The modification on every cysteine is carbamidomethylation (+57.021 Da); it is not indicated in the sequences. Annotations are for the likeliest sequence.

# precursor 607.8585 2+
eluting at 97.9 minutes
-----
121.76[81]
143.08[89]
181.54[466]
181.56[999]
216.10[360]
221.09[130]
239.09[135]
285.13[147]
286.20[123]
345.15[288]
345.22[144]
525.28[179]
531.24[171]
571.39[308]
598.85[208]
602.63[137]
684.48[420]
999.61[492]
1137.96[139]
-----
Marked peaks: 999.61 (y9+) | 684.48 (y6+) | 216.10 (b2+) | 571.39 (y5+) | 598.85 (precursor-H2O++) | 531.24 (b5+) | 345.22 (y3+) | 286.20 (y5++)
Sequence: NTSDIILIGLR
How sure: 85%
Theoretical neutral mass: 1213.7030 Da
Matched intensity: 44%
Bond coverage: 4 of 10
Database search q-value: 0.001
Cleavage: one end was not made by the enzyme
Stretches of unproven order: N1-T2, S3-I5, G9-R11

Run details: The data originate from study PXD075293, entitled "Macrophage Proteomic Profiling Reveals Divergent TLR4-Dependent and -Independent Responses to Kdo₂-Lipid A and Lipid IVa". The sample derives from Mus musculus. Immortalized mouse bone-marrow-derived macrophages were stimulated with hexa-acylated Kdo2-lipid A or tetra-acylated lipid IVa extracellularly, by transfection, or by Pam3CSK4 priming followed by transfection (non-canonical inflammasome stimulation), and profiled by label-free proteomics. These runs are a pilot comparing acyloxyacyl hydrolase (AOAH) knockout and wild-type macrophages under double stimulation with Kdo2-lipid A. Sample details: strain: immortalized bone-marrow-derived macrophages (iBMDM); material: cells; genotype: AOAH knockout; treatment: Pam3CSK4 priming then transfected Kdo2-lipid A (double stimulation); time: 6 h priming then 24 h transfection. The protease used was trypsin. Tandem mass spectra were obtained on LTQ Orbitrap Elite by means of HCD fragmentation.